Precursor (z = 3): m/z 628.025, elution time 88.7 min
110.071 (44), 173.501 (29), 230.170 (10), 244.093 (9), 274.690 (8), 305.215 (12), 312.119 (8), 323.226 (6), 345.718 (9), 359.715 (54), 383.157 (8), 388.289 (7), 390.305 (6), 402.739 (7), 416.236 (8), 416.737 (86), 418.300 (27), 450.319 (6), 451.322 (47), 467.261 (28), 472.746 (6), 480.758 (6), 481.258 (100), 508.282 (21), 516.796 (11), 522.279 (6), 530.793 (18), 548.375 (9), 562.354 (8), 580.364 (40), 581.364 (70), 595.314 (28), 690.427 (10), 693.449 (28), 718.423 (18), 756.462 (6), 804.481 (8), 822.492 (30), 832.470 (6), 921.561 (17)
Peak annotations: 451.322: y1 +K(tmtpro) | 580.364: y2 +E | 693.449: y3 +I | 822.492: y4 +E | 921.561: y5 +V | 418.300: b1 +(tmtpro)-L | 581.364: b2 +Y | 718.423: b3 +H | 359.715: b3++ | 832.470: b4 +N | 416.737: b4++ | 481.258: b5++ +E | 530.793: b6++ +V | 595.314: b7++ +E | 562.354: y2-H2O | 804.481: y4-H2O | 516.796: y6-H2O++ | 472.746: b5-NH3++ | 522.279: b6-NH3++ | 390.305: a1 | 690.427: a3 | 244.093: int NE | 110.071: immonium H | 305.215: cleaved tag
Peptide call: (tmtpro)-LYHNEVEIEK(tmtpro)
Reliability: 0.99
PTMs: a TMTpro tag on the N-terminus and a TMTpro tag on K10
Elemental formula: C73[13C]14H138N16[15N]4O25
Theoretical neutral mass: 1881.0493 Da
Share of listed intensity explained: 80%
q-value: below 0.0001
Source protein: Structural maintenance of chromosomes protein 1A (Smc1a, Q9CU62)
Neutral mass: 1881.053 Da
Order not fixed by the main ion series: none

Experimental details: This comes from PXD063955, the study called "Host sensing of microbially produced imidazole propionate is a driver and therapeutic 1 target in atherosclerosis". The material is from Mus musculus. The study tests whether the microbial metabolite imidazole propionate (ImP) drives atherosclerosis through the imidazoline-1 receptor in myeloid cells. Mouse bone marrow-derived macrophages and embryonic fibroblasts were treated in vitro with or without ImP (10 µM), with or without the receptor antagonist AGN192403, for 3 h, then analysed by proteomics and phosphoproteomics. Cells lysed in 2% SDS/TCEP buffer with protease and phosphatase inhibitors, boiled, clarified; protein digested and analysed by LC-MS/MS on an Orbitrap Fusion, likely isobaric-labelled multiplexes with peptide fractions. Digest: trypsin. Setup: Orbitrap Fusion, HCD.